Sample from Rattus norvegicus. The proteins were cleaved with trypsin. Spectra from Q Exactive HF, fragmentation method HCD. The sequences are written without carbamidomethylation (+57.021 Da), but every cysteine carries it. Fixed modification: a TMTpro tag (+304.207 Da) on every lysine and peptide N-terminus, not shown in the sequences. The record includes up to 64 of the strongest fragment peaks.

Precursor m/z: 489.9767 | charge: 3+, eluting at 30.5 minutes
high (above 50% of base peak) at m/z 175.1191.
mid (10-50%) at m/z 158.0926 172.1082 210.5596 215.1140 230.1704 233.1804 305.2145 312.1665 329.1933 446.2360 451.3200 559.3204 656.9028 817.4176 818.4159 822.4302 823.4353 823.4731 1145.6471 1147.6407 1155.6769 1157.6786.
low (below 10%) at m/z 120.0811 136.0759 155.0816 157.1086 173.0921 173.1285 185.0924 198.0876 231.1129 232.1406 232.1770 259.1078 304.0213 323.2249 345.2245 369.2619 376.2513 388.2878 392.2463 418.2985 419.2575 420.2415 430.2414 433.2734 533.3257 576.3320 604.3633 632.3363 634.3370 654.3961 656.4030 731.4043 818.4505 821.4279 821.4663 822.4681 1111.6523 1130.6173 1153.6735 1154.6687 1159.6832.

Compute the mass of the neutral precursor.
The m/z less the proton mass (1.00728), all multiplied by 3, is 1466.908 Da.

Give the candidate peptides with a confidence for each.
KVTTTPGR
Reliability: secure
Could also be: none in contention

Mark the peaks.
ion	m/z
y1	175.1191
y2	232.1406
y3	329.1933
y4	430.2414
y6	632.3363
y7	731.4043
b1++	369.2619
y1-H2O	157.1086
y1-NH3	158.0926
y2-NH3	215.1140
y3-NH3	312.1665
tag ion	305.2145

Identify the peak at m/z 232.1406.
Assignment for m/z 232.1406: y2, i.e. the last 2 residues (GR), charge 1+.

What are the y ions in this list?
y1, y2, y3, y4, y6 and y7.